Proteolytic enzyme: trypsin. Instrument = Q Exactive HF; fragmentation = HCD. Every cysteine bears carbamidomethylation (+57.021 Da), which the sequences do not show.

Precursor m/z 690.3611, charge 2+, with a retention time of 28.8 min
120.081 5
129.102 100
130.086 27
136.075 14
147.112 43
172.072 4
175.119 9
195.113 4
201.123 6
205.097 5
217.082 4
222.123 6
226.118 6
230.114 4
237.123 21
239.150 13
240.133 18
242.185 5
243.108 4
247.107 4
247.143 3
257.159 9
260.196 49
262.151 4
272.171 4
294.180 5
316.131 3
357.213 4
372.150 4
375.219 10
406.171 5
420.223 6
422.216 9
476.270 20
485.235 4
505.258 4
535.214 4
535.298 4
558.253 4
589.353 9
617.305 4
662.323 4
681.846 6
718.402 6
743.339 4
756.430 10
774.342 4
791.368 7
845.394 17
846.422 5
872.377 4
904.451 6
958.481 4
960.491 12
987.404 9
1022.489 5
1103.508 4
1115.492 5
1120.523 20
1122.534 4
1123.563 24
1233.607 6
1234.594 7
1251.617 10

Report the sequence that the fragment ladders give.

A precursor at m/z 690.3611 with charge 2+ means a neutral mass of 1378.708 Da.

y series | from C-terminus | start H2O + H+ (19.018):
y1 147.112: +128.094 = K
y2 260.196: +113.084 = L/I
y3 375.219: +115.023 = D
y4 476.270: +101.051 = T
y5 589.353: +113.083 = L/I
y6 718.402: +129.049 = E
y8 960.491: +242.089 = a gap that fits N + Q (order open)
y9 1123.563: +163.072 = Y
y10 1251.617: +128.054 = Q
From: last y ion; to: whole peptide (MH+); difference: 128.10 = K

Reading from the N-terminal end, the b series starts at a proton (1.007):
b2 257.159: +256.152 = a gap that fits K + Q (order open)
b3 420.223: +163.064 = Y
b5 662.323: +242.100 = a gap that fits N + Q (order open)
b6 791.368: +129.045 = E
b7 904.451: +113.083 = L/I
b9 1120.523: +216.072 = a gap that fits D + T, or E + S (order open)
b10 1233.607: +113.084 = L/I
Whole peptide (MH+, less water) minus the last b ion: 128.10 = K

Putting the steps together: KQY[242.100 Da]ELTDLK. This is not a full sequence. Leu and Ile weigh the same, so both are written L.

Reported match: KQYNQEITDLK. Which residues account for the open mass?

- NQ: calculated 242.102, observed 242.100
Peptide mass: 1378.709 Da (calculated).

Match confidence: high, 99%
Peak assignments:
129.10	y1-H2O
130.09	y1-NH3
136.08	immonium Y
147.11	y1
217.08	TD internal
239.15	b2-H2O
240.13	b2-NH3
242.19	y2-H2O
243.11	NQ internal
257.16	b2
260.20	y2
357.21	y3-H2O
372.15	NQE internal
375.22	y3
406.17	QYN internal
420.22	b3
476.27	y4
485.24	NQEI internal
535.21	YNQE internal
589.35	y5
617.31	b10²⁺
662.32	b5
681.85	p-NH3²⁺
718.40	y6
774.34	b6-NH3
791.37	b6
904.45	b7
960.49	y8
1103.51	b9-NH3
1120.52	b9
1123.56	y9
1233.61	b10
1234.59	y10-NH3
1251.62	y10